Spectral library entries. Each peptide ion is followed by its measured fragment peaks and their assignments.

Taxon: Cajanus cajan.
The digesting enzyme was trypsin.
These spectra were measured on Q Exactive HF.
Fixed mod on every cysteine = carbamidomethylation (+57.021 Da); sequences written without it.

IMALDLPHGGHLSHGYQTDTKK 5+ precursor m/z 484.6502
130.069 | 14%
130.087 | 19% <y1-NH3>
136.076 | 14% <imm Y>
147.113 | 20% <y1>
157.134 | 61%
166.061 | 10%
169.134 | 100%
172.116 | 5%
175.090 | 24%
175.119 | 9%
185.129 | 20%
195.088 | 8%
197.129 | 6%
201.124 | 32%
203.085 | 11%
207.124 | 9%
217.109 | 7%
217.137 | 69% <a2>
225.098 | 5%
229.119 | 15%
230.150 | 17%
235.119 | 30%
245.132 | 14% <b2>
252.109 | 9% <internal HGG>
275.208 | 11% <y2>
278.125 | 5%
300.156 | 33% <internal ALD>
306.120 | 10%
365.193 | 5% <internal GGHL>
376.256 | 28% <y3>
421.256 | 10%
435.163 | 9%
491.284 | 6% <y4>
534.340 | 13%
539.270 | 6% <y9 2+>
555.942 | 16% <y15 3+>
559.269 | 8%
559.604 | 10%
582.291 | 12%
588.294 | 20% <y16 3+>
589.284 | 7%
592.332 | 13% <y5>
599.307 | 8% <internal PHGGHL>
646.288 | 6%
663.384 | 13%
664.332 | 6% <y18 3+>
685.304 | 6%
686.339 | 10%
694.311 | 8%
720.390 | 7% <y6>
751.361 | 7%
764.880 | 25% <y14 2+>
808.877 | 8%
809.379 | 9%
824.404 | 6% <y15-H2O 2+>
833.410 | 17% <y15 2+>
864.915 | 5%
872.929 | 7% <y16-H2O 2+>
881.936 | 19% <y16 2+>
882.438 | 25% <y16 2+ 13C>
940.475 | 30% <y8>
1077.530 | 11% <y9>
1153.505 | 11%
1164.569 | 11% <y10>
Chance of being right: 99%

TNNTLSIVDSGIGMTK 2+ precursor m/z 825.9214
130.086 | 16% <y1-NH3>
136.076 | 12%
147.113 | 18% <y1>
172.072 | 5%
185.165 | 4%
188.103 | 6% <a2>
198.087 | 8% <b2-H2O>
199.071 | 7% <b2-NH3>
212.066 | 5%
216.098 | 72% <b2>
228.134 | 6% <internal GIG>
229.093 | 6% <internal NN>
230.150 | 7% <y2-H2O>
248.160 | 15% <y2>
256.166 | 4%
260.197 | 6%
284.160 | 7%
295.103 | 4%
310.140 | 6%
312.130 | 17% <b3-H2O>
313.114 | 15% <b3-NH3>
315.167 | 4% <internal SGIG>
330.141 | 26% <b3>
351.131 | 4%
359.265 | 5%
361.193 | 4% <y3-H2O>
369.141 | 5%
379.201 | 14% <y3>
380.195 | 4%
396.151 | 16%
409.207 | 6%
413.178 | 32% <b4-H2O>
414.160 | 7% <b4-NH3>
431.188 | 27% <b4>
436.223 | 76% <y4>
481.242 | 5%
494.297 | 5%
526.262 | 8% <b5-H2O>
540.301 | 5%
549.306 | 13% <y5>
578.258 | 7%
595.285 | 6%
606.328 | 21% <y6>
668.400 | 27%
672.355 | 4%
675.346 | 5% <y7-H2O>
693.360 | 70% <y7>
783.702 | 8%
783.778 | 5%
790.376 | 5% <y8-H2O>
808.310 | 4%
808.389 | 56% <y8>
907.454 | 65% <y9>
1020.539 | 45% <y10>
1090.573 | 5%
1107.570 | 100% <y11>
1220.660 | 38% <y12>
1321.698 | 16% <y13>
1435.750 | 6% <y14>
Chance of being right: 99%

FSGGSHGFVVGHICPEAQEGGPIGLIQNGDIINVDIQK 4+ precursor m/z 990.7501
147.113 | 4% <y1>
183.149 | 24%
242.151 | 13% <internal IQ>
257.161 | 4% <y2-H2O>
258.145 | 4% <y2-NH3>
268.166 | 5% <internal GPI>
270.109 | 3%
275.172 | 7% <y2>
294.450 | 3%
302.550 | 7%
388.256 | 7% <y3>
398.131 | 7%
408.224 | 4%
496.239 | 4%
503.285 | 21% <y4>
511.215 | 5%
602.352 | 12% <y5>
669.285 | 4%
716.396 | 37% <y6>
721.837 | 12% <b14 2+>
829.476 | 29% <y7>
834.884 | 6% <b16 2+>
870.402 | 18% <b17 2+>
876.400 | 4% <b9>
879.421 | 4%
934.432 | 18% <b18 2+>
942.563 | 12% <y8>
975.472 | 7% <b10>
998.952 | 12% <b19 2+>
1027.461 | 12% <b20 2+>
1041.973 | 5%
1046.965 | 16% <b21-H2O 2+>
1047.469 | 22% <b21-NH3 2+>
1051.565 | 4%
1055.974 | 100% <b21 2+>
1105.006 | 4%
1114.616 | 23% <y10>
1147.042 | 13%
1161.546 | 12%
1169.547 | 5% <b12>
1189.553 | 18% <b24 2+>
1190.054 | 35% <b24 2+ 13C>
1228.656 | 29% <y11>
1246.090 | 17% <b25 2+>
1282.628 | 12% <b13>
1302.644 | 4% <b26 2+>
1339.682 | 23% <y25 2+>
1356.715 | 13% <y12>
1442.663 | 14% <b14>
1469.791 | 4% <y13>
Chance of being right: 99%

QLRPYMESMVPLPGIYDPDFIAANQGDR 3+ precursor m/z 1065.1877
155.082 | 16% <internal PG>
175.119 | 4% <y1>
183.149 | 5% <internal PL-CO>
211.144 | 3% <internal PL>
240.171 | 9%
268.165 | 14% <internal LPG>
288.118 | 13%
494.237 | 11% <b8-H2O 2+>
503.247 | 9% <b8 2+>
546.256 | 37% <internal PGIYD>
559.758 | 3% <b9-H2O 2+>
589.269 | 5% <y5>
660.305 | 5% <y6>
731.342 | 22% <y7>
778.518 | 4%
844.424 | 13% <y8>
845.412 | 5%
874.916 | 17% <y16 2+>
918.445 | 3% <b7>
935.498 | 4%
987.469 | 9% <b8-H2O>
991.499 | 22% <y9>
992.485 | 13%
1005.477 | 5% <b8>
1106.513 | 4% <y10>
1108.531 | 11% <a9>
1136.530 | 19% <b9>
1137.517 | 11%
1203.575 | 100% <y11>
1207.599 | 42% <a10>
1235.590 | 46% <b10>
1318.602 | 16% <y12>
1417.731 | 34% <a12>
1419.717 | 3%
1445.725 | 33% <b12>
1481.658 | 24% <y13>
1748.818 | 16% <y16>
1958.953 | 10% <y18>
Chance of being right: 99%

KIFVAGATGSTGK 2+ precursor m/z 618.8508
130.086 | 14% <y1-NH3>
136.075 | 6%
147.113 | 19% <y1>
155.118 | 4%
158.093 | 5%
163.120 | 3%
175.119 | 17%
197.165 | 26%
204.134 | 16% <y2>
214.191 | 7% <a2>
219.149 | 14% <internal FV-CO>
224.176 | 12% <b2-H2O>
224.191 | 26%
224.205 | 6%
231.149 | 12%
233.164 | 6% <internal IF-CO>
242.186 | 11% <b2>
245.133 | 6%
247.144 | 10% <internal FV>
261.159 | 12% <internal IF>
284.694 | 4%
305.182 | 15% <y3>
358.210 | 13%
361.261 | 4% <a3>
371.244 | 5% <b3-H2O>
372.227 | 4% <b3-NH3>
389.255 | 4% <b3>
392.214 | 12% <y4>
449.236 | 27% <y5>
460.328 | 12% <a4>
488.323 | 5% <b4>
550.284 | 32% <y6>
602.336 | 5%
621.321 | 19% <y7>
660.333 | 5% <y8-H2O>
678.342 | 41% <y8>
687.421 | 4% <b7>
731.368 | 12% <y9-H2O>
746.416 | 4%
749.379 | 94% <y9>
749.456 | 4%
759.305 | 4%
830.438 | 4% <y10-H2O>
848.447 | 40% <y10>
977.504 | 5% <y11-H2O>
990.402 | 12%
995.515 | 100% <y11>
1108.604 | 19% <y12>
Chance of being right: 99%